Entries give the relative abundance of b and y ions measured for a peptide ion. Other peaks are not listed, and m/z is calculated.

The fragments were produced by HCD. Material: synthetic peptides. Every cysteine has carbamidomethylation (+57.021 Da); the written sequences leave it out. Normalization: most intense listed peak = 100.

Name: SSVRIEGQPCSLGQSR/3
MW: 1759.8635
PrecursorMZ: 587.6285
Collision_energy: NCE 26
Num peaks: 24
175.0713 3 b2+
262.1510 2 y2+
324.1772 1 y6++
336.6874 2 b6++
365.1981 1 b7++
390.2096 2 y3+
404.1925 1 y7++
429.2274 10 b8++
430.2408 2 b4+
447.2310 27 y4+
452.7189 100 y8++
477.7538 5 b9++
543.3250 3 b5+
557.7691 3 b10++
560.3151 11 y5+
601.2852 2 b11++
647.3471 29 y6+
672.3675 10 b6+
729.3890 7 b7+
744.3728 2 y13++
793.9070 3 y14++
807.3777 10 y7+
857.4476 71 b8+
904.4305 37 y8+

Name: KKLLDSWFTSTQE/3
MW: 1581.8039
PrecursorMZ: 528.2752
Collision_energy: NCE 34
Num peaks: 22
129.1022 16 b2++
148.0604 100 y1+
242.1863 1 b4++
257.1972 5 b2+
276.1190 10 y2+
299.6998 2 b5++
343.2158 1 b6++
370.2813 4 b3+
377.1667 2 y3+
436.2554 5 b7++
483.3653 5 b4+
509.7896 9 b8++
560.3135 8 b9++
565.2464 1 y5+
598.3923 6 b5+
603.8295 4 b10++
654.3533 2 b11++
685.4243 4 b6+
718.3826 1 b12++
871.5036 6 b7+
1018.5720 5 b8+
1119.6198 2 b9+

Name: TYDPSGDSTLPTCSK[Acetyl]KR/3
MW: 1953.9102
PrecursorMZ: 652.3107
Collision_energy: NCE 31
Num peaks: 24
175.1190 4 y1+
265.1183 22 b2+
303.2139 2 y2+
380.1452 21 b3+
459.7449 20 y7++
473.3195 2 y3+
516.2869 4 y8++
560.3515 3 y4+
566.8108 1 y9++
610.3268 11 y10++
667.8403 4 y11++
696.3510 14 y12++
720.3821 5 y5+
739.8670 23 y13++
788.3934 100 y14++
821.4298 6 y6+
845.9069 34 y15++
918.4825 91 y7+
927.4385 1 y16++
1031.5667 13 y8+
1132.6143 6 y9+
1219.6464 7 y10+
1391.6947 3 y12+
1478.7268 2 y13+

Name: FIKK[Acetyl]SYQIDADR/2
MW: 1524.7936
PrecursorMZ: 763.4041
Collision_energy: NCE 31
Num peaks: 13
175.1190 16 y1+
261.1598 6 b2+
361.1830 24 y3+
476.2100 10 y4+
559.3602 21 b4+
589.2940 5 y5+
633.3279 82 y10++
689.8699 14 y11++
717.3526 13 y6+
880.4159 25 y7+
967.4479 100 y8+
1137.5535 76 y9+
1265.6484 40 y10+

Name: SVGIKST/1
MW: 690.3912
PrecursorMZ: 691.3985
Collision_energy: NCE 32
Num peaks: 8
187.1077 18 b2+
244.1292 100 b3+
335.1925 80 y3+
357.2133 37 b4+
448.2766 7 y4+
485.3082 6 b5+
505.2980 19 y5+
572.3402 39 b6+

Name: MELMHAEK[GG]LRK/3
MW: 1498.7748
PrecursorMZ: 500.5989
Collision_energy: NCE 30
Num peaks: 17
147.1128 2 y1+
261.0904 24 b2+
303.2139 3 y2+
329.7216 2 y4++
374.1744 4 b3+
416.2980 4 y3+
429.7614 6 y6++
498.2909 60 y7++
563.8111 39 y8++
620.3531 93 y9++
658.4359 7 y4+
677.3419 1 b10++
684.8745 100 y10++
787.4785 11 y5+
858.5156 23 y6+
995.5745 9 y7+
1126.6150 2 y8+

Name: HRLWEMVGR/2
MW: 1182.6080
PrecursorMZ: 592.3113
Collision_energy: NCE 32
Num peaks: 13
175.1190 73 y1+
232.1404 11 y2+
294.1673 27 b2+
427.2105 29 b6++
462.2493 42 y4+
523.7819 20 y8++
591.2919 10 y5+
722.3733 24 b5+
777.3712 36 y6+
853.4138 32 b6+
890.4553 100 y7+
952.4822 20 b7+
1009.5037 26 b8+